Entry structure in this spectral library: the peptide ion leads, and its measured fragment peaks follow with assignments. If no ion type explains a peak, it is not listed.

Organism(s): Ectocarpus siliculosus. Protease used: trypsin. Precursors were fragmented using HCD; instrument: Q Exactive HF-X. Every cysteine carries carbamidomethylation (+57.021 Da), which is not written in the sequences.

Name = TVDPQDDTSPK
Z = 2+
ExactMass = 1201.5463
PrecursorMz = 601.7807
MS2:
Peak: 84.081, Intensity: 12 = imm. K-17
Peak: 101.072, Intensity: 9 = imm. Q
Peak: 129.103, Intensity: 23 = y1-18
Peak: 147.113, Intensity: 10 = y1
Peak: 173.129, Intensity: 100 = a2
Peak: 201.124, Intensity: 35 = b2
Peak: 244.166, Intensity: 10 = y2
Peak: 316.152, Intensity: 14 = b3
Peak: 432.250, Intensity: 7 = y4
Peak: 444.209, Intensity: 25 = y8^2
Peak: 501.723, Intensity: 6 = y9^2
Peak: 662.295, Intensity: 8 = y6
Peak: 887.412, Intensity: 37 = y8
Peak: 1002.437, Intensity: 23 = y9
$$$$
Confidence in the match: 0.99